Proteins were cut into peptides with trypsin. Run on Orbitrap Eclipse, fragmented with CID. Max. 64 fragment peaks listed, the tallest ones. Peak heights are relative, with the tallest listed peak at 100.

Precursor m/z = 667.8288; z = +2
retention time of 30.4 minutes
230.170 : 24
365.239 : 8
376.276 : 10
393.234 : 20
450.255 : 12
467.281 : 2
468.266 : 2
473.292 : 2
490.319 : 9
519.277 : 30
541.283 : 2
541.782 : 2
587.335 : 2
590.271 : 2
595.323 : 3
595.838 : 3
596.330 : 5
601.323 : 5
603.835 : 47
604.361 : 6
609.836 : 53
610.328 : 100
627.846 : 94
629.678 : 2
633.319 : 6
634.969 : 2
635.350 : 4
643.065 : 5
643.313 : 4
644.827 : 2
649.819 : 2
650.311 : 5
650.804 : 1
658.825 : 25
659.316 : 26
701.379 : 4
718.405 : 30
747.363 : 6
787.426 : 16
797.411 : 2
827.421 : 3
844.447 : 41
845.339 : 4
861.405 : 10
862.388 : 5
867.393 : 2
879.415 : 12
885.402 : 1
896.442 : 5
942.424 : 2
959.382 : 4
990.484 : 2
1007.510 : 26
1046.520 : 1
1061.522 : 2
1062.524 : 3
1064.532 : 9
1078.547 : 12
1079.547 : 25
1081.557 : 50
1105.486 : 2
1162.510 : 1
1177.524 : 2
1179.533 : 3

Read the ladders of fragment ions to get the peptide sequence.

Since the precursor at m/z 667.8288 has charge 2+, its neutral mass is 1333.643 Da.

y ions in order from the C-terminus, measured from water plus a proton (19.018):
y1 376.276: +357.258 = K(+229.16)
y2 490.319: +114.043 = N
y3 604.361: +114.042 = N
y4 718.405: +114.044 = N
y5 885.402: +166.997 = S(+79.97)
y6 942.424: +57.022 = G
MH+ - last y ion: 392.23 = Y with the terminal +229.16

For the b series, read from the N-terminus and start from a proton (1.007):
b1 393.234: +392.227 = Y with the terminal +229.16
b2 450.255: +57.021 = G
b(n) 845.339: +395.084 = a gap, not read here
b(n) 959.382: +114.043 = N
Mass difference, last b ion to MH+ minus H2O: 357.26 = K(+229.16)

Peptide matched to the spectrum: (+229.16)-YGS(+79.97)NNNK(+229.16), computed mass 1333.643 Da.

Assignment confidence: 99%
Marked peaks:
tag ion 230.17
a1 365.24
y1 376.28
b1 393.23
b2 450.26
y2-NH3 473.29
y2 490.32
b3-H3PO4 519.28
y3-NH3 587.34
y3 604.36
b4-H3PO4 633.32
precursor-H2O²⁺ 658.83
precursor-NH3²⁺ 659.32
y4-NH3 701.38
y4 718.41
b5-H3PO4 747.36
y5-H3PO4 787.43
y6-H3PO4 844.45
b5 845.34
b6-H3PO4 861.41
y5-H2O 867.39
y5 885.40
y6 942.42
b6 959.38